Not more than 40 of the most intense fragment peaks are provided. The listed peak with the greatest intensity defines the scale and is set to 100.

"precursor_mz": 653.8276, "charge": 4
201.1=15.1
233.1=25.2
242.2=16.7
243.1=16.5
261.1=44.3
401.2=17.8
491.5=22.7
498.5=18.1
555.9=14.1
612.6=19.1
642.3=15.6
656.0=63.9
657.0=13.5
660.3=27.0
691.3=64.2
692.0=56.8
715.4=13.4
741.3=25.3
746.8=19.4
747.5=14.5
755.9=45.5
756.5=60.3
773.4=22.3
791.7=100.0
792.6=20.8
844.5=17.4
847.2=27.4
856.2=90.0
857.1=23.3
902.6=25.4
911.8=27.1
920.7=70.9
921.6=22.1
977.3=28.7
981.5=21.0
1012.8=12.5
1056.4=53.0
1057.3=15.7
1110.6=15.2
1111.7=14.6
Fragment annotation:
| m/z | ion |
|---|---|
| 201.1 | y3²⁺ |
| 233.1 | a2 |
| 261.1 | b2 |
| 401.2 | y3 |
| 491.5 | y8²⁺ |
| 555.9 | y9²⁺ |
| 612.6 | y10²⁺ |
| 642.3 | b6-H2O |
| 656.0 | y11²⁺ |
| 660.3 | b6 |
| 691.3 | y12²⁺ |
| 715.4 | y6 |
| 755.9 | y13²⁺ |
| 773.4 | b7 |
| 791.7 | y14²⁺ |
| 844.5 | y7 |
| 847.2 | y15-H2O²⁺ |
| 856.2 | y15²⁺ |
| 902.6 | b8 |
| 920.7 | y16²⁺ |
| 977.3 | y17²⁺ |
| 981.5 | y8 |
| 1012.8 | y18²⁺ |
| 1056.4 | y19²⁺ |
| 1110.6 | y9 |
Rank 1: MELQSALEEAEASLEHEEGKILR
Match confidence: 99%
Alternative assignments: n/a
Modified residues: none
Mass error: +0.5 ppm
Explained intensity: 70%
Backbone bonds with an ion: 16 of 22
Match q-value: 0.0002
Precursor neutral mass: 2611.281 Da
Residues the ladder does not order: M1-E2, L3-Q4, E18-K20, I21-R23

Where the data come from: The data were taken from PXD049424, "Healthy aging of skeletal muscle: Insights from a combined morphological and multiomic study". The material is from Homo sapiens. Recorded for this sample: material: skeletal muscle biopsy; clinical group: healthy (no neuromuscular disorder); extract: whole tissue protein lysate, tryptic digest. The digesting enzyme was trypsin. The spectra come from Orbitrap Fusion Lumos, and fragmentation was by HCD. Fragments were measured at unit resolution, so match them within 0.5 m/z.